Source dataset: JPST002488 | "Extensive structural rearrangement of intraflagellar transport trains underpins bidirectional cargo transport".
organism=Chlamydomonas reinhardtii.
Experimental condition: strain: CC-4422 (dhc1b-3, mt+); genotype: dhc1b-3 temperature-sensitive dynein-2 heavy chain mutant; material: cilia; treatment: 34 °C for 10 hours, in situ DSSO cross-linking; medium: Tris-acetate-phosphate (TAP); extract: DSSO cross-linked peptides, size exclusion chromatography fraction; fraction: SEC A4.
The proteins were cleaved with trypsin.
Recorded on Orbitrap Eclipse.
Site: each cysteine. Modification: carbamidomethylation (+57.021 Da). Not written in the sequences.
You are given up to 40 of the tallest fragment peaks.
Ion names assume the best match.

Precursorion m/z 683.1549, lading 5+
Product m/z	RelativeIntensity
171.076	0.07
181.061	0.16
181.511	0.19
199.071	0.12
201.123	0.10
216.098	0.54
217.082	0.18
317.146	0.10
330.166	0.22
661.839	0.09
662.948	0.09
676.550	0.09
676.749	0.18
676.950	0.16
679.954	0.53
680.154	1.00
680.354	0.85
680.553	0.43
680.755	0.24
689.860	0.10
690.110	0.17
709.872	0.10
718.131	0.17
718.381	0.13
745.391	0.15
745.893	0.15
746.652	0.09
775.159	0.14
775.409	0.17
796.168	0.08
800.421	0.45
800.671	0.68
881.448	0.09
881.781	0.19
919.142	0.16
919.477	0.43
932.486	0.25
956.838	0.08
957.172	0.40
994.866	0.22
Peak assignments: 216.098 b2, 932.486 y8, 199.071 b2-NH3, 317.146 b3
Peptide matches:
- SQTDLLIDQLHEAFAQLAEEKVPGINKM[+15.9949]EK (confidence 0.60)
Observed mass: 3410.738 Da